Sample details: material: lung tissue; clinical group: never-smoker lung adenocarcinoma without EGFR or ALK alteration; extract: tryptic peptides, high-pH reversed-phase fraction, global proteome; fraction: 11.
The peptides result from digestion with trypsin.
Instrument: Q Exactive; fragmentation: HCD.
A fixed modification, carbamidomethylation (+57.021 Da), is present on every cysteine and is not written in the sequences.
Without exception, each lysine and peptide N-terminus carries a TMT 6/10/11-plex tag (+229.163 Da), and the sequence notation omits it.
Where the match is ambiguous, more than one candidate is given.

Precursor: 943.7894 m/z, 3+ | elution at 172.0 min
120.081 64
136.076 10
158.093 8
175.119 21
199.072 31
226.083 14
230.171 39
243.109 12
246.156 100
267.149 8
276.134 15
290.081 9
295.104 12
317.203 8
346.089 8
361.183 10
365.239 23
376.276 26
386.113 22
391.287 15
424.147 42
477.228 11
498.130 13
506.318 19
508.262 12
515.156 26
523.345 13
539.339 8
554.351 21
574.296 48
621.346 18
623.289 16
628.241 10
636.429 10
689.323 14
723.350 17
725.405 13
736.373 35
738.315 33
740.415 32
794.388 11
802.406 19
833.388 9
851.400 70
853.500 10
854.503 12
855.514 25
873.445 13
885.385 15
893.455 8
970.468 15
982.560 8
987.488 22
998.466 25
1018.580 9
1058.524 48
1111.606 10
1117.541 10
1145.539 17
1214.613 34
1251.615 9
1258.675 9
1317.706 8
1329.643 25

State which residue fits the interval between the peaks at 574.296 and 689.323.
The gap amounts to 115.027; the matching residue is aspartate (D) at residue mass 115.027.

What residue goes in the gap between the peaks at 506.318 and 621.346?
The difference is 115.028, which corresponds to aspartate (D), residue mass 115.027.

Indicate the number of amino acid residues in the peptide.
The peptide is 23 residues long.

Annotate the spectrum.
Imm-F at 120.081, Imm-Y at 136.076, y1-NH3 at 158.093, y1 at 175.119, cleaved tag at 230.171, internal QN at 243.109, y2 at 246.156, internal FQ at 276.134, internal DDD at 346.089, y3 at 361.183, b2 at 506.318, y5 at 574.296, b3 at 621.346, y6 at 689.323, b4 at 736.373, y7 at 802.406, b5-H2O at 833.388, b5 at 851.400, y8 at 873.445, y9-NH3 at 970.468, y9 at 987.488, b6 at 998.466, y10 at 1058.524, a7 at 1117.541, b7 at 1145.539, y12 at 1214.613, y13 at 1329.643

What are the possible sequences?
IYDDDFFQNLDGVANALDNVDAR
Est. probability: 0.99
Probable co-eluting peptide: SYQDAVLEDIFK [z=2] - y1 at 376.276, y2 at 523.345, y3 at 636.429, b4 at 723.350, b5 at 794.388, b6 at 893.455